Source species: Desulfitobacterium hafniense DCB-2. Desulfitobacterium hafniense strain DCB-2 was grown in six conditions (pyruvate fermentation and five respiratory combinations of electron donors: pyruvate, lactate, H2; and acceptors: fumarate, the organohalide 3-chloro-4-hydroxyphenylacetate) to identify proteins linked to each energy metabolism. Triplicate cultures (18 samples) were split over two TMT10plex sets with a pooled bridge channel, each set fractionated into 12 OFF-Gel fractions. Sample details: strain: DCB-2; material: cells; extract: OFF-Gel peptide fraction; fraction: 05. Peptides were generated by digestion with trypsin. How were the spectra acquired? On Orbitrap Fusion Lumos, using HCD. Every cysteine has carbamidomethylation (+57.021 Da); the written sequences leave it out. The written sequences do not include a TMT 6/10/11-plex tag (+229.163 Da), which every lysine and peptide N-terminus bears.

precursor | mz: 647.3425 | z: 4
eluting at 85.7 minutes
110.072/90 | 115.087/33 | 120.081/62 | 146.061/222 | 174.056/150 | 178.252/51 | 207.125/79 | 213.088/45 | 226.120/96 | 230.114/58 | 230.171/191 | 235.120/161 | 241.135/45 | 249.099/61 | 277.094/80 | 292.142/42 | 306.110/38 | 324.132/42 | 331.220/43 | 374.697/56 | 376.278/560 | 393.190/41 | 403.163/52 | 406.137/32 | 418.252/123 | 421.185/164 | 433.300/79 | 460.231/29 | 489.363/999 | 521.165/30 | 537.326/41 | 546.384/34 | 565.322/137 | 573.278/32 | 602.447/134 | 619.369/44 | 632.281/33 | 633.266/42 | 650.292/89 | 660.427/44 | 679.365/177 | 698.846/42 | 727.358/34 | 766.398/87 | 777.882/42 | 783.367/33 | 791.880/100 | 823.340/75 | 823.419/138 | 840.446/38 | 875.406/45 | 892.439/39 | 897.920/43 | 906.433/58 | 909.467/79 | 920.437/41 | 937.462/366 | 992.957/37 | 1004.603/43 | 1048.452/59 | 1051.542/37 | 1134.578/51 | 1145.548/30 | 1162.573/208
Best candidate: TSFNSGNPQPHGEPDW[+3.9949]IIK
Certainty: 90%
Mods: oxidation to kynurenine on W16
Bond coverage: 15 of 18
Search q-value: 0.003
Protein: Oligoendopeptidase, M3 family (Dhaf_2943, B8FYP3)
Order not fixed by the main ion series: P8-Q9, P10-H11, P14-D15
Fragment annotation: 110.072 -> immonium H, 120.081 -> immonium F, 207.125 -> int(PH-28), 213.088 -> int(PD), 226.120 -> int(PQ), 230.171 -> tag ion, 235.120 -> int(PH), 292.142 -> int(PHG), 306.110 -> int(DW[+3.9949]), 324.132 -> int(HGE), 331.220 -> b1, 376.278 -> y1, 403.163 -> int(PDW[+3.9949]), 418.252 -> b2, 421.185 -> int(PHGE), 460.231 -> int(PQPH), 489.363 -> y2, 537.326 -> a3, 565.322 -> b3, 602.447 -> y3, 633.266 -> int(PHGEPD), 679.365 -> b4, 698.846 -> b11^2, 727.358 -> b12^2, 766.398 -> b5, 783.367 -> b13-17^2, 791.880 -> b13^2, 823.419 -> b6, 897.920 -> b15^2, 909.467 -> a7, 920.437 -> b7-17, 937.462 -> b7, 992.957 -> b16^2, 1004.603 -> y6, 1134.578 -> a9, 1145.548 -> b9-17, 1162.573 -> b9